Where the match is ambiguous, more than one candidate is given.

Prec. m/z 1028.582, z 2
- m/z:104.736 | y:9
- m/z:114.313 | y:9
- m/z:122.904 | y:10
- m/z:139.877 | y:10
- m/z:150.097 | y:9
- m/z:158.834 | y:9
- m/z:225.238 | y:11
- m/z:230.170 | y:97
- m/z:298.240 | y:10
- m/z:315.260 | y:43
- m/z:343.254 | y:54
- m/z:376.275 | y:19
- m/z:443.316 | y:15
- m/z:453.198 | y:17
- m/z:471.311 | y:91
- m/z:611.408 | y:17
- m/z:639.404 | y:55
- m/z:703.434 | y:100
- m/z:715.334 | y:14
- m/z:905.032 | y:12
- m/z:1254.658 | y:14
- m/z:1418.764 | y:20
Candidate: [TMT6plex]-IQPAPPEEYVPMVK[TMT6plex]
Posterior probability: 0.90
Theoretical neutral mass: 2055.1480 Da; Observed mass: 2055.149 Da
Annotated peaks:
  230.170 intact tag
  315.260 a1+
  343.254 b1+
  376.275 y1+
  443.316 a2+
  453.198 int(PPEE)
  471.311 b2+
  611.408 a4+
  639.404 b4+
  703.434 y4+
  1254.658 b9+

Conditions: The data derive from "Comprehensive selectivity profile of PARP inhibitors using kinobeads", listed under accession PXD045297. Sampled organism(s): Homo sapiens. Sample details: material: lysate mix of HEK293, K-562, HepG2 cells and placenta; method: kinobeads pull-down, TMT labelled. The digest was prepared with trypsin.